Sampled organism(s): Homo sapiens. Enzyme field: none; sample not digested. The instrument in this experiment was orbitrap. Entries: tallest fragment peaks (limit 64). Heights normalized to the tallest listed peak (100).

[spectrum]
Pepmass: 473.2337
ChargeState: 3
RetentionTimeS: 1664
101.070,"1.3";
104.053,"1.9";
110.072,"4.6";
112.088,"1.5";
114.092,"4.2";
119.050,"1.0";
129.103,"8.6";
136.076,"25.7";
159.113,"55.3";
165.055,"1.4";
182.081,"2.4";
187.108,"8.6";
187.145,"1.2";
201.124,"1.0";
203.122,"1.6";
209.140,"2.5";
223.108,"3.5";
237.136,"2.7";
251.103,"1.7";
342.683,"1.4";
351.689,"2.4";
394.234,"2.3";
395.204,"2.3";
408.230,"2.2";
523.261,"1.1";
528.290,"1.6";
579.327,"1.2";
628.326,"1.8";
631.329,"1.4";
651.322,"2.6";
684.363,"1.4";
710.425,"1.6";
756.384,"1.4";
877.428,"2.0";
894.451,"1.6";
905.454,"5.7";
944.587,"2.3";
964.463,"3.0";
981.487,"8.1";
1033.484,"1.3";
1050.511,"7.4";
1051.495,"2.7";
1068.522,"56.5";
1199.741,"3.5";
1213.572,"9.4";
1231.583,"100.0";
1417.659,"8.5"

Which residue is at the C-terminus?
Tyrosine (Y).

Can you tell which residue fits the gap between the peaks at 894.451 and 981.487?
Observed 87.036, residue mass 87.032, matched to serine (S).

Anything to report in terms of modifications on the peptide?
No, none to report.

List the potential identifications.
SVYSSSRQQGRY
Certainty: very strong

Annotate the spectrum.
m/z 101.070: imm Q
m/z 112.088: imm R-NH3
m/z 136.076: imm Y
m/z 159.113: a2
m/z 182.081: y1
m/z 187.108: b2
m/z 223.108: internal YS-CO
m/z 251.103: internal YS
m/z 395.204: y3
m/z 523.261: y4
m/z 651.322: y5
m/z 894.451: y7
m/z 964.463: y8-NH3
m/z 981.487: y8
m/z 1050.511: y9-H2O
m/z 1051.495: y9-NH3
m/z 1068.522: y9
m/z 1213.572: y10-H2O
m/z 1231.583: y10

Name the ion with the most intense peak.
It is y10 at m/z 1231.583: the last 10 residues (YSSSRQQGRY), charge 1+.

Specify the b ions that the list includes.
b2.

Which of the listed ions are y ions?
y1, y3, y4, y5, y7, y8, y9 and y10.